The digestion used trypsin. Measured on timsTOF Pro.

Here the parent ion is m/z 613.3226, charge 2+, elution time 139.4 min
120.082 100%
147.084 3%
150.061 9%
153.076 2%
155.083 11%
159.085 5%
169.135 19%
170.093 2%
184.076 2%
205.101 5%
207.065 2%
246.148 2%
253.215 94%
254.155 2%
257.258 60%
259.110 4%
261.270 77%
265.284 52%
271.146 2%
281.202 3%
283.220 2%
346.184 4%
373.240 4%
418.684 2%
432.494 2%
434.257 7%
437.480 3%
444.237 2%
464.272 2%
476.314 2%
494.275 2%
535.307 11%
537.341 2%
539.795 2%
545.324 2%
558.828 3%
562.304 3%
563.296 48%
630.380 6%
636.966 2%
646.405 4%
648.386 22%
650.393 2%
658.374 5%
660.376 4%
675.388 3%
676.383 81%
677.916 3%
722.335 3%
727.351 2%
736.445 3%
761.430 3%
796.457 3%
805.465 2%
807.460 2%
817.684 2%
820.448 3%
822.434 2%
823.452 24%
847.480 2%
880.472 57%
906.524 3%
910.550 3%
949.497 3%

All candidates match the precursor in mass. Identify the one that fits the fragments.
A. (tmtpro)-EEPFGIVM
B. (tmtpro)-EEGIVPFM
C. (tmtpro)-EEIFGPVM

Choice C ((tmtpro)-EEIFGPVM). The matched b and y ions number 3 for A, 3 for B and 7 for C.

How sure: 95%
Marked peaks:
F immonium: 120.08
b3: 676.38
b5: 880.47
b2: 563.30
b4: 823.45
a3: 648.39
a2: 535.31
int GP: 155.08
y1: 150.06
b1: 434.26
b3-H2O: 658.37
y3: 346.18